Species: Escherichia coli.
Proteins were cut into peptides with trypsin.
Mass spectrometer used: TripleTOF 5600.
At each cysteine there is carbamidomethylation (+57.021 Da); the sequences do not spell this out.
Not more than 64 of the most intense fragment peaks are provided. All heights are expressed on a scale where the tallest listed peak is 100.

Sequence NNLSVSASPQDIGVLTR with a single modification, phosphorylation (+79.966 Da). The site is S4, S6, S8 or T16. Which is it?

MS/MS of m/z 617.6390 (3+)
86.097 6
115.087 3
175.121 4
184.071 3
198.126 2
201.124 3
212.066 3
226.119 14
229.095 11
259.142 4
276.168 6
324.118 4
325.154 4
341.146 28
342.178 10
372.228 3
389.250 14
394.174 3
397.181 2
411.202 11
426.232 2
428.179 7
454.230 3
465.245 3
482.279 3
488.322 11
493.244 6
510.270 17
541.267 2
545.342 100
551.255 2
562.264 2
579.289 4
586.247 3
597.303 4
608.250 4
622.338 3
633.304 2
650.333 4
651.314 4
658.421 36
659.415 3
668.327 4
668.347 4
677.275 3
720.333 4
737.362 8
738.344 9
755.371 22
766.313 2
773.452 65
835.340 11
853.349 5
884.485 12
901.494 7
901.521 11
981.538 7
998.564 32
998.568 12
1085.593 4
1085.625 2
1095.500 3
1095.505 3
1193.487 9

Fits S4, not S6: b5 at 608.250 and y12++ at 622.338. The assignment to S4 agrees with b5 at 608.250, y12++ at 622.338 and y10 at 1085.593, while the assignment to S8 does not. S4 accounts for y5 at 545.342, y6 at 658.421 and y7 at 773.452, which T16 cannot do. Result: site S4, NNLS(ph)VSASPQDIGVLTR.

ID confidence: confident
Fragment ions: imm(L/I) 86.097, y1 175.121, internal PQ-CO 198.126, b2-NH3 212.066, internal PQ 226.119, b2 229.095, y2-NH3 259.142, y2 276.168, b3-NH3 325.154, internal PQD 341.146, b3 342.178, y3-NH3 372.228, y3 389.250, b4-H3PO4 411.202, internal SPQD 428.179, internal PQDI 454.230, y4 488.322, b5-H3PO4 510.270, y5 545.342, b6-H3PO4 597.303, b5 608.250, y12++ 622.338, y6 658.421, b6-H2O 677.275, y14++ 755.371, b7 766.313, y7 773.452, b8-H2O 835.340, b8 853.349, y8-NH3 884.485, y8 901.521, y9-NH3 981.538, y9 998.564, y10 1085.593, b11-H3PO4 1095.505, b11 1193.487